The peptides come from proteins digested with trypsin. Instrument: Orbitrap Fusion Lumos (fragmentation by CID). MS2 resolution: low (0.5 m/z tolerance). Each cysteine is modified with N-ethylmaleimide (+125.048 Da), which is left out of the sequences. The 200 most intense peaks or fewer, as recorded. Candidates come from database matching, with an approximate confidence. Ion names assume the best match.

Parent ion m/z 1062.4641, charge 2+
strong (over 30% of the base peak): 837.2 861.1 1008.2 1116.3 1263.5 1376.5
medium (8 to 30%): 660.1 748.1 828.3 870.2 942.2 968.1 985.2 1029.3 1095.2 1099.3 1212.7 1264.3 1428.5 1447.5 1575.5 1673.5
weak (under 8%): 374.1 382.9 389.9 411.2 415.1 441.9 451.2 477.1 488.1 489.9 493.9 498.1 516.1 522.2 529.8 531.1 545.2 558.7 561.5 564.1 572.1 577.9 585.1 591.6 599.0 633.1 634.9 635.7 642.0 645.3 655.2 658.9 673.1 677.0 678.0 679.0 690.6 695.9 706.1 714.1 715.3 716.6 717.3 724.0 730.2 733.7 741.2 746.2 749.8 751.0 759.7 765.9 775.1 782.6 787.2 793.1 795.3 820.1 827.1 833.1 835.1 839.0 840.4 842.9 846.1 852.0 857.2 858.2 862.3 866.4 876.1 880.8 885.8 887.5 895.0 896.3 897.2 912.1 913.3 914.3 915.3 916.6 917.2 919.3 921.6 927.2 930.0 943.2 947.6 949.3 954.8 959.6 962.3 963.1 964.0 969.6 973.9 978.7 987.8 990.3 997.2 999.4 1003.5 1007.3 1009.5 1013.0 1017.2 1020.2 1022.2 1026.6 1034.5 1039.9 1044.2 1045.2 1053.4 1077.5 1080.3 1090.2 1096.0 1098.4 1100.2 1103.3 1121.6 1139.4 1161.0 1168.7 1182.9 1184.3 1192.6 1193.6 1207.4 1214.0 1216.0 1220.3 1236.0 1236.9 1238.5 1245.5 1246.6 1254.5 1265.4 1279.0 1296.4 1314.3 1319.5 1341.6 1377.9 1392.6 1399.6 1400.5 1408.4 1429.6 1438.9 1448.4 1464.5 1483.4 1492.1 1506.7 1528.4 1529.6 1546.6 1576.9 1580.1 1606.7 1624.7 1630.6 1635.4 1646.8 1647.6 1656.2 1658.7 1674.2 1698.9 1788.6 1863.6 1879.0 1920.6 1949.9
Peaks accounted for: 1263.5 y12, 861.1 b8, 837.2 y16++, 1116.3 y11, 1376.5 y13, 1008.2 b9, 1673.5 y16, 1029.3 y10, 748.1 b7, 942.2 y9, 828.3 y8, 1095.2 b10, 1447.5 y14, 1099.3 y11-NH3, 660.1 b6-NH3, 968.1 y18++, 477.1 y5, 677.0 b6, 741.2 y7, 1647.6 b15, 730.2 b7-H2O, 1546.6 b14, 1788.6 y17, 1528.4 b14-H2O, 1863.6 b17, 990.3 b9-H2O, 1296.4 b12, 1448.4 y14 isotope, 1100.2 y11-NH3 isotope, 1920.6 b18, 678.0 b6 isotope, 943.2 y9 isotope
Best candidate: GMFDPEAIFSSNSYTSEGGK [0.99]
Formula: C92H134N22O34S | Monoisotopic mass: 2122.9154 Da | Share of listed intensity explained: 50% | Bonds covered: 15 of 19 | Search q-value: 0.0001 | Residues the ladder does not order: G1-M2, P5-E6, S16-E17, G19-K20